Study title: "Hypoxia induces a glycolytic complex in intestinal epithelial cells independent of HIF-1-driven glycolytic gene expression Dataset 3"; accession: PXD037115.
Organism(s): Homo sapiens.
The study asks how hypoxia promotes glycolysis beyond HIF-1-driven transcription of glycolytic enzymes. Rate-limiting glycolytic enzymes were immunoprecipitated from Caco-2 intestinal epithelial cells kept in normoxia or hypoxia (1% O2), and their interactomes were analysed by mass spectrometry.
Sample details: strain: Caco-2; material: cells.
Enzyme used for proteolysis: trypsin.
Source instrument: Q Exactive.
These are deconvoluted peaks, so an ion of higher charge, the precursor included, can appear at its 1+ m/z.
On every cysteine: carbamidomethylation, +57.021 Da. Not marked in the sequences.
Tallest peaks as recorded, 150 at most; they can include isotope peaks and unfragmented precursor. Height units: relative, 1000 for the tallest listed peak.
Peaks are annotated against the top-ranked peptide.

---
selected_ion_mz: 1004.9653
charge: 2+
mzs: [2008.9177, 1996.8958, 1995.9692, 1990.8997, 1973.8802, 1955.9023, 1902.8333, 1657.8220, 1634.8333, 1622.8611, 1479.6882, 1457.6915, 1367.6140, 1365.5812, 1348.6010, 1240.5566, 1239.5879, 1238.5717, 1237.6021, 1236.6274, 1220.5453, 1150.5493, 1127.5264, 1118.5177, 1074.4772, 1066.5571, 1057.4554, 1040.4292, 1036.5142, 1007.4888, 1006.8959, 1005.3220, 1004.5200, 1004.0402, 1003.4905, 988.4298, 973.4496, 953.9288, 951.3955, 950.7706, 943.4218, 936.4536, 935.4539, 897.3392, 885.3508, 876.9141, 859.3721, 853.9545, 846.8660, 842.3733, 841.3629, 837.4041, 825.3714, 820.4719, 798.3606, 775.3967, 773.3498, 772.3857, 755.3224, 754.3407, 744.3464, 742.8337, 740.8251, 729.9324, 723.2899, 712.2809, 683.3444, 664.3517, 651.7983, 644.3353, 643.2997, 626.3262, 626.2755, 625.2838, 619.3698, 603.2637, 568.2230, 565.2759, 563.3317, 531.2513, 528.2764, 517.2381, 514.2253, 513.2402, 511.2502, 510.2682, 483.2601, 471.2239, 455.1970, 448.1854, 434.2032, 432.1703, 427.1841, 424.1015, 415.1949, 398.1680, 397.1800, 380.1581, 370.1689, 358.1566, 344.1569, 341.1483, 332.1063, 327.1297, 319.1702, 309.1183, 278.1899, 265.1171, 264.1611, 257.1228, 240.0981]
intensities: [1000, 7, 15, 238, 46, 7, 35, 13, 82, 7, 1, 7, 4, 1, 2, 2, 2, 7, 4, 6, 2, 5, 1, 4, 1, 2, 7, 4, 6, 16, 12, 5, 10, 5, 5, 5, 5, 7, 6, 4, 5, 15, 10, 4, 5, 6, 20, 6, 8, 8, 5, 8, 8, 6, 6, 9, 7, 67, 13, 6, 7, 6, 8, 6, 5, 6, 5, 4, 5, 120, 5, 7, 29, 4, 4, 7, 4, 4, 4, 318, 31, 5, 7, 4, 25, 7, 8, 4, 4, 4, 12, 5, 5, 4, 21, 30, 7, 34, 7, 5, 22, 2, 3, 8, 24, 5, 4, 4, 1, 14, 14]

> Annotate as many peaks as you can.
319.1702 y3+ +GSR | 434.2032 y4+ +D | 531.2513 y5+ +P | 644.3353 y6+ +L | 772.3857 y7+ +Q | 935.4539 y8+ +Y | 1036.5142 y9+ +T | 1150.5493 y10+ +N | 1237.6021 y11+ +S | 876.9141 y16++ | 257.1228 b2+ +QQ | 344.1569 b3+ +S | 415.1949 b4+ +A | 528.2764 b5+ +L | 643.2997 b6+ +D | 859.3721 b8+ +ES | 1074.4772 b10+ +NT | 1365.5812 b12+ +YQ | 513.2402 y5-H2O+ | 514.2253 y5-NH3+ | 626.3262 y6-H2O+ | 1220.5453 y11-NH3+ | 1348.6010 y12-H2O+ | 240.0981 b2-NH3+ | 327.1297 b3-NH3+ | 397.1800 b4-H2O+ | 398.1680 b4-NH3+ | 510.2682 b5-H2O+ | 511.2502 b5-NH3+ | 625.2838 b6-H2O+ | 626.2755 b6-NH3+ | 754.3407 b7-H2O+ | 755.3224 b7-NH3+ | 841.3629 b8-H2O+ | 1057.4554 b10-NH3+ | 2008.9177 p+ | 332.1063 internal DES | 432.1703 internal ESNT

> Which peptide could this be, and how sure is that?
- QQSALDESNTYQLPDGSR [very high, 99%]